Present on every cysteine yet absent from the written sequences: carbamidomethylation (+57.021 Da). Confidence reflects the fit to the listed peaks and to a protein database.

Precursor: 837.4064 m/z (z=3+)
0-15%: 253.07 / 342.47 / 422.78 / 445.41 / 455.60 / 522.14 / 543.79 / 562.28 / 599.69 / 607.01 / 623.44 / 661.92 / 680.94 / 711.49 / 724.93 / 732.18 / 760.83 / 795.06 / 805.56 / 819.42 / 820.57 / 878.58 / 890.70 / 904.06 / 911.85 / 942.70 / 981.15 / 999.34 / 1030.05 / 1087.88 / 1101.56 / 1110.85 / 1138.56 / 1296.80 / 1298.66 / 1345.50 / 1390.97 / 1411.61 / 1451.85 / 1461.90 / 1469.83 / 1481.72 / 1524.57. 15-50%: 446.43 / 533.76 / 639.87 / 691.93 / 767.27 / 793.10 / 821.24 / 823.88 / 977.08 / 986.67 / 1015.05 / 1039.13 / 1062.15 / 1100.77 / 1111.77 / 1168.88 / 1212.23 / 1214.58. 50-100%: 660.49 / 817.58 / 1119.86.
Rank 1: (+26.02)-FVDGLM(+15.99)IHSGDPVNYYVDTAVR
Est. probability: 70%
Runners-up: (+26.02)-FVDGLMIH(+15.99)SGDPVNYYVDTAVR, 15%
The peaks do not settle the modification site.
Protein: Small ribosomal subunit protein uS3 (RPS3, P23396)
Position in protein: 152-173
Taxon: Homo sapiens
Observed mass: 2509.197 Da
Fragment assignments, assuming the first:
* 445.41 = b4
* 446.43 = y4
* 522.14 = b9²⁺
* 660.49 = y6
* 805.56 = y7-H2O
* 977.08 = y17²⁺
* 986.67 = y8
* 1062.15 = y19²⁺
* 1100.77 = y9
* 1119.86 = y20²⁺
* 1168.88 = b21²⁺
* 1214.58 = b11
* 1296.80 = y11
* 1451.85 = y13-NH3

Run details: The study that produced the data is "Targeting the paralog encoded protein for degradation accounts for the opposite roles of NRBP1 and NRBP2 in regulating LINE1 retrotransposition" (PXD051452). Sample source (organism): Homo sapiens. Sample conditions: strain: MCF-7; material: cells; extract: immunoprecipitate, in-gel trypsin digest. Digestion was done with trypsin. The fragment scans are low resolution (about ±0.5 m/z).